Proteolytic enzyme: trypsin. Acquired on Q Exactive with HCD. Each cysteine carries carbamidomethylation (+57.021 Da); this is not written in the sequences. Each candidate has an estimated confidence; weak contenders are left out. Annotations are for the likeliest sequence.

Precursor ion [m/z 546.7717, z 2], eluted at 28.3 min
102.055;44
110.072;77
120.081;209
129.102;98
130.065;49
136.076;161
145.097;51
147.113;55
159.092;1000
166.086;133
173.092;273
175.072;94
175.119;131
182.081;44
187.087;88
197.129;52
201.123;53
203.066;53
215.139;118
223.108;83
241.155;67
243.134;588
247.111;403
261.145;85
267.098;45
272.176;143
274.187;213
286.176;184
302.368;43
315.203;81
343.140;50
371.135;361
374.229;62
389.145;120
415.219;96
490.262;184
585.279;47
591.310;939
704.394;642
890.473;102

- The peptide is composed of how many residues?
  Residue count: 9.

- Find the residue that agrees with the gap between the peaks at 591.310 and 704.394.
  Gap 113.084: leucine or isoleucine (L/I), residue mass 113.084.

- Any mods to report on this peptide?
  Yes. What should be reported: deamidation on Q7.

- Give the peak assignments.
  immonium W 159.092
y5 591.310
y6 704.394
b3-H2O 371.135
y2 274.187
y4 490.262
y1 175.119
b3 389.145
internal IT 215.139
y7 890.473
a2 175.072
b2 203.066
internal IT-H2O 197.129

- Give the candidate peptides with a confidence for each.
  - DSWITSQ(deam)VR (98%)

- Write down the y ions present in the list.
  y1, y2, y4, y5, y6 and y7.